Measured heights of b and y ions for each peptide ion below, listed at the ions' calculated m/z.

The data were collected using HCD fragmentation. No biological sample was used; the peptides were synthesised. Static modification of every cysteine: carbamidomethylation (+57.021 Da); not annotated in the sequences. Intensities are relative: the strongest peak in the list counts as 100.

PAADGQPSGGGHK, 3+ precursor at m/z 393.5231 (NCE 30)
[147.113,17%] = y1
[169.097,32%] = b2
[199.611,1%] = y4^2
[228.122,3%] = y5^2
[240.134,37%] = b3
[284.172,13%] = y2
[320.164,63%] = y7^2
[341.193,6%] = y3
[355.161,49%] = b4
[398.215,12%] = y4
[412.183,24%] = b5
[455.236,63%] = y5
[540.241,37%] = b6
[541.255,7%] = y12^2
[542.268,91%] = y6
[639.321,100%] = y7

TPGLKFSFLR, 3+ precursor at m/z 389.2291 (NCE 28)
[175.119,12%] = y1
[199.108,7%] = b2
[288.203,19%] = y2
[399.237,26%] = y6^2
[435.271,22%] = y3
[455.779,7%] = y7^2
[484.290,68%] = y8^2
[522.303,48%] = y4
[532.816,100%] = y9^2
[669.372,55%] = y5
[797.467,15%] = y6
[967.572,5%] = y8

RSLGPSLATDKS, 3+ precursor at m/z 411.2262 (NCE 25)
[106.050,5%] = y1
[225.613,3%] = y4^2
[234.145,15%] = y2
[256.153,5%] = b5^2
[261.132,10%] = y5^2
[299.669,15%] = b6^2
[317.674,3%] = y6^2
[349.172,16%] = y3
[356.211,3%] = b7^2
[357.224,9%] = b3
[391.730,2%] = b8^2
[409.716,7%] = y8^2
[414.246,92%] = b4
[450.219,62%] = y4
[521.257,96%] = y5
[598.331,100%] = b6
[634.341,19%] = y6
[711.415,41%] = b7
[721.373,19%] = y7
[782.452,5%] = b8
[883.500,2%] = b9